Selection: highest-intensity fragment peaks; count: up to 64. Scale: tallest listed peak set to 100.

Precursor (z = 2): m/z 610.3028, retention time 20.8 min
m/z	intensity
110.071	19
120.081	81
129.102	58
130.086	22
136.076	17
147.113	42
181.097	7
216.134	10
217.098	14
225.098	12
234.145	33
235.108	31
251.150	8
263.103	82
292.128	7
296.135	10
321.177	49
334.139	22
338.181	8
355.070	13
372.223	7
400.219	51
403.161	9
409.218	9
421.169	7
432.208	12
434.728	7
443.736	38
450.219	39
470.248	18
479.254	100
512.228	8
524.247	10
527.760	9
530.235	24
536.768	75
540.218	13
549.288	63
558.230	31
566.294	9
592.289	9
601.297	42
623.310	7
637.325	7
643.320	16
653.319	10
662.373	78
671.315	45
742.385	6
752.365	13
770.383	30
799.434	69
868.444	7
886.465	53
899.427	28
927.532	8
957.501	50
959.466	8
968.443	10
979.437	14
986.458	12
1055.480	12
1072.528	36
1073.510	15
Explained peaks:
147.113: y1 +K
234.145: y2 +S
321.177: y3 +S
450.219: y4 +E
549.288: y5 +V
662.373: y6 +L
799.434: y7 +H
400.219: y7++
886.465: y8 +S
443.736: y8++
957.501: y9 +A
479.254: y9++
1072.528: y10 +D
536.768: y10++
263.103: b2 +FD
334.139: b3 +A
421.169: b4 +S
558.230: b5 +H
671.315: b6 +L
770.383: b7 +V
899.427: b8 +E
986.458: b9 +S
129.102: y1-H2O
130.086: y1-NH3
216.134: y2-H2O
432.208: y4-H2O
434.728: y8-H2O++
470.248: y9-H2O++
527.760: y10-H2O++
403.161: b4-H2O
540.218: b5-H2O
968.443: b9-H2O
1055.480: b10-H2O
235.108: a2
530.235: a5
643.320: a6
742.385: a7
601.297: precursor-H2O++
225.098: internal-SH
251.150: internal-HL
296.135: internal-ASH
338.181: internal-SHL
409.218: internal-ASHL
110.071: imm. H
120.081: imm. F
Peptide: FDASHLVESSK (confidence 0.99)
Molecular formula: C53H82N14O19
Monoisotopic mass: 1218.5881 Da
Share of listed intensity explained: 89%
Backbone bonds with an ion: 10 of 10
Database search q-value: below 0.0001
Protein match: Leucine--tRNA ligase (leuS, F0RDI9)
Precursor neutral mass: 1218.591 Da

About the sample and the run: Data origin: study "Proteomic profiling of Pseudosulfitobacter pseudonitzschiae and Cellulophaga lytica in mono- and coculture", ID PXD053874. Organisms in this study: Cellulophaga lytica and Pseudosulfitobacter pseudonitzschiae. Sample conditions: material: cells from agar colonies; medium: RMAR agar (1.2% agar). The protein sample was treated with trypsin for digestion. Measured on Orbitrap Exploris 480 (HCD).